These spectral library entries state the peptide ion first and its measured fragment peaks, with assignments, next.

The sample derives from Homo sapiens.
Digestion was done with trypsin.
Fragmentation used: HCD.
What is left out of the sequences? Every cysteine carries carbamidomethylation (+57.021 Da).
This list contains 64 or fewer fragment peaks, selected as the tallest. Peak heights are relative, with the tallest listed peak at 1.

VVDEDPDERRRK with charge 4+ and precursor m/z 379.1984
m/z 439.216, Int. 1.00 "y10^3+"
m/z 319.517, Int. 0.80 "y7^3+"
m/z 171.149, Int. 0.76 "a2"
m/z 478.773, Int. 0.67 "y7^2+"
m/z 472.239, Int. 0.57 "y11^3+"
m/z 110.072, Int. 0.54
m/z 658.321, Int. 0.36 "y10^2+"
m/z 372.733, Int. 0.33 "y5^2+"
m/z 400.874, Int. 0.26 "y9^3+"
m/z 469.767, Int. 0.25 "y7-18^2+"
m/z 279.161, Int. 0.23
m/z 217.082, Int. 0.22 "internal DE-28"
m/z 248.825, Int. 0.21 "y5^3+"
m/z 414.725, Int. 0.20
m/z 245.077, Int. 0.18 "internal DE"
m/z 405.720, Int. 0.18
m/z 600.808, Int. 0.17 "y9^2+"
m/z 199.144, Int. 0.17 "b2"
m/z 360.104, Int. 0.16 "internal DED"
m/z 195.088, Int. 0.15
m/z 272.172, Int. 0.14
m/z 649.812, Int. 0.13 "y10-17^2+"
m/z 649.316, Int. 0.13 "y10-18^2+"
m/z 594.274, Int. 0.13
m/z 536.287, Int. 0.12 "y8^2+"
m/z 470.260, Int. 0.12 "y7-17^2+"
m/z 215.103, Int. 0.12 "internal VD"
m/z 313.841, Int. 0.11
m/z 357.860, Int. 0.11 "y8^3+"
m/z 308.211, Int. 0.11 "y4^2+"
m/z 394.871, Int. 0.10
m/z 444.727, Int. 0.10
m/z 585.269, Int. 0.09
m/z 175.119, Int. 0.09
m/z 433.541, Int. 0.09
m/z 214.640, Int. 0.08
m/z 197.103, Int. 0.08
m/z 129.102, Int. 0.08 "y1-18"
m/z 313.513, Int. 0.08
m/z 396.518, Int. 0.08
m/z 299.680, Int. 0.07
m/z 212.004, Int. 0.07
m/z 213.087, Int. 0.07 "internal DP"
m/z 563.233, Int. 0.07
m/z 459.172, Int. 0.07 "internal VDED"
m/z 102.055, Int. 0.07 "imm E"
m/z 187.108, Int. 0.07 "internal VD-28"
m/z 181.061, Int. 0.07
m/z 591.802, Int. 0.07 "y9-18^2+"
m/z 112.087, Int. 0.07 "imm R-17"
m/z 527.772, Int. 0.06 "y8-17^2+"
m/z 169.097, Int. 0.06
m/z 387.198, Int. 0.06
m/z 308.685, Int. 0.06
m/z 433.213, Int. 0.06
m/z 370.154, Int. 0.05
m/z 361.641, Int. 0.05
m/z 421.733, Int. 0.05 "y6-17^2+"
m/z 561.217, Int. 0.05
m/z 364.218, Int. 0.05 "y5-17^2+"
m/z 411.247, Int. 0.05
m/z 648.248, Int. 0.05
m/z 486.196, Int. 0.04
m/z 643.807, Int. 0.04
Reliability: 0.99